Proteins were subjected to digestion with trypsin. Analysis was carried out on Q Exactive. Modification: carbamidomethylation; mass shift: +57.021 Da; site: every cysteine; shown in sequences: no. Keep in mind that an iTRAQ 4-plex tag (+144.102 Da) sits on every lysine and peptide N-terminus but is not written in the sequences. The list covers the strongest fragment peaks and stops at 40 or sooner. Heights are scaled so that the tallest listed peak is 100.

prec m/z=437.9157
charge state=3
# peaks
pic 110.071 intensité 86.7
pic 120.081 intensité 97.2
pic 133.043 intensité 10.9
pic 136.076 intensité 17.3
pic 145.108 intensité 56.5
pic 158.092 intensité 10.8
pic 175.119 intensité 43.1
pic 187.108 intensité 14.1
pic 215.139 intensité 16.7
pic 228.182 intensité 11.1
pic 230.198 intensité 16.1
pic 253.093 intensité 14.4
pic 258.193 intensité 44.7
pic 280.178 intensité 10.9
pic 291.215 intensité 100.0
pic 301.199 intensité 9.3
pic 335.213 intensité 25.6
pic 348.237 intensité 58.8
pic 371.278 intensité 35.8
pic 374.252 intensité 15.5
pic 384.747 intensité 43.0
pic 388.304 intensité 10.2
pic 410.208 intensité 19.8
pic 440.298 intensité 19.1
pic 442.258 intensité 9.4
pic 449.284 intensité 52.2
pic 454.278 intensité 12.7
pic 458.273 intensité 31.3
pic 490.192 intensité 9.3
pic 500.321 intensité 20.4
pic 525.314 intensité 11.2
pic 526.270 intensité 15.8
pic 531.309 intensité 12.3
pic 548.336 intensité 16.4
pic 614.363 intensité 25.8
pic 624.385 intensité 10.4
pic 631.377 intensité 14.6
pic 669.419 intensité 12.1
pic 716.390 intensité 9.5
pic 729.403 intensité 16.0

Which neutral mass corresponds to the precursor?
1310.725 Da, calculated as (m/z − 1.00728) × 3.

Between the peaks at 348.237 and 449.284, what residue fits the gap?
Peak-to-peak difference 101.047; matches threonine (T), residue mass 101.048.

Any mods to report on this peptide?
None to report.

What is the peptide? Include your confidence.
IICQGFTGK
How sure: 99%

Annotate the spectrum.
291.22 y1
348.24 y2
449.28 y3
258.19 b1
371.28 b2
531.31 b3
716.39 b5
230.20 a1
120.08 Imm-F
133.04 Imm-C(cam)
145.11 intact tag